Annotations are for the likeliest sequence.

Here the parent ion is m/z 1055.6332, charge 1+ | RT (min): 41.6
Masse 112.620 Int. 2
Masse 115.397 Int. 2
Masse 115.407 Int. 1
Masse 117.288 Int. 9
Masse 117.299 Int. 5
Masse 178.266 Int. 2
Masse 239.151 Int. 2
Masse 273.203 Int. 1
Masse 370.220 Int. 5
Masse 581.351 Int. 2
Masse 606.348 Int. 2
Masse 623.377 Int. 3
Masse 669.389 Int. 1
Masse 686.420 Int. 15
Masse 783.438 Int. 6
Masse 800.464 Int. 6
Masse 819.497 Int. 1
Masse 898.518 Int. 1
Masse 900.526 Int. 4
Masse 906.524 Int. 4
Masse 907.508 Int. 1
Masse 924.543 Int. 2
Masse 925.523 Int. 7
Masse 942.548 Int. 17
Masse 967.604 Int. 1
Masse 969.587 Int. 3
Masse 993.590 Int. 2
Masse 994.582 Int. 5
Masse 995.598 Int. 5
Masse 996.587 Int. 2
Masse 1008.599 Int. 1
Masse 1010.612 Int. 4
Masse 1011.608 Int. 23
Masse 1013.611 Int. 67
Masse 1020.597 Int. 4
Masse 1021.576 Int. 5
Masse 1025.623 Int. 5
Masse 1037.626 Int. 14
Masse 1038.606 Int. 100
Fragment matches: 370.220 b3, 606.348 b5-NH3, 623.377 b5, 669.389 y6-NH3, 686.420 y6, 783.438 y7-NH3, 800.464 y7, 819.497 b7-H2O, 906.524 b8-H2O, 907.508 b8-NH3, 924.543 b8, 1037.626 precursor-H2O, 1038.606 precursor-NH3
Putative peptide: VRNPRITSL
Posterior probability: 0.99
Mods: none | Formula: C45H82N16O13 | Precursor error: +1.1 ppm | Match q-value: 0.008

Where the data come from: Sample organism: Homo sapiens. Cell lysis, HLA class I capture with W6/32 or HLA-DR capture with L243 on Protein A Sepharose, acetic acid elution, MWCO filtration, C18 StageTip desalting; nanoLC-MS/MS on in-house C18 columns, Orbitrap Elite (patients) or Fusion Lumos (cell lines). Recorded for this sample: clinical group: acute myeloid leukemia; extract: HLA-bound peptides (immunoprecipitation). The peptides went into the measurement without being digested by a protease. Fragmentation used: HCD.